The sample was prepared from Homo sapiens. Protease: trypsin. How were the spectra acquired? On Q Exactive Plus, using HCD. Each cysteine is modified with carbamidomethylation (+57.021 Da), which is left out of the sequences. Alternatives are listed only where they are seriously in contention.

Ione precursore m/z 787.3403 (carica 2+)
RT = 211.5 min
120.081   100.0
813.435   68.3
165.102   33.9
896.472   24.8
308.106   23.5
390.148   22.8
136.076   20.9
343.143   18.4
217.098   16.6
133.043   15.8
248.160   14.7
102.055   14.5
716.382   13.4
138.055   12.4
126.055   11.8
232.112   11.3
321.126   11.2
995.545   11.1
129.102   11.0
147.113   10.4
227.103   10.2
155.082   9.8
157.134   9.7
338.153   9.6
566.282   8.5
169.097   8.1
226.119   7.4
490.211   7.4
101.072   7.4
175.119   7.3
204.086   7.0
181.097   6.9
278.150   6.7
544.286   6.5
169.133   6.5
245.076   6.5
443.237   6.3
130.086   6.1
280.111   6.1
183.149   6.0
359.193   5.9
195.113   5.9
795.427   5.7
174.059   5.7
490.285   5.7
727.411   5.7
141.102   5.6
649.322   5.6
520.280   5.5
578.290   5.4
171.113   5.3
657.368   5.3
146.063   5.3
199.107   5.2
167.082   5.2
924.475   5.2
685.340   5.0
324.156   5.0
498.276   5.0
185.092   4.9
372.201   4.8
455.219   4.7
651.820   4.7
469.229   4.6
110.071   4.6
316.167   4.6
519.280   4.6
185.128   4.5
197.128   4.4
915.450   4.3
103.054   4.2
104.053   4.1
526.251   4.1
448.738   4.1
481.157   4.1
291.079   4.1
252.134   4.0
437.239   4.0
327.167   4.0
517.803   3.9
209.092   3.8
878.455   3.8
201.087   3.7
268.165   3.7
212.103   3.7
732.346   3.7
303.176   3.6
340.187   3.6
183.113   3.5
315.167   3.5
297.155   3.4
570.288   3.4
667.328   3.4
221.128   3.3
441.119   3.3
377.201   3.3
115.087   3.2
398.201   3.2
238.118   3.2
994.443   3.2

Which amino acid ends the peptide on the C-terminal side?
That is lysine (K).

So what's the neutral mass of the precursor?
M = (m/z − 1.00728) × 2 = 1572.666 Da.

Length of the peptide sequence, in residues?
Length: 12 residues.

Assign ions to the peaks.
mz,ion
102.055,immonium E
104.053,immonium M
120.081,immonium F
129.102,y1-H2O
130.086,y1-NH3
133.043,immonium C(cam)
146.063,a1
147.113,y1
174.059,b1
248.160,y2
321.126,b2
324.156,internal PPE
340.187,internal PEL
359.193,y3-H2O
377.201,y3
437.239,internal PPEL
441.119,internal CVT[+79.9663]
448.738,y8-H3PO4^2+
469.229,internal PELE
481.157,b3
490.285,y4
498.276,y9-H3PO4^2+
566.282,internal PPELE
578.290,y10-H3PO4^2+
651.820,y11-H3PO4^2+
667.328,internal PPELET
716.382,y6
795.427,y7-H2O
813.435,y7
896.472,y8-H3PO4
994.443,y8
995.545,y9-H3PO4

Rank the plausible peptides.
#1 [+42.0106]-MFCVT[+79.9663]PPELETK - 99%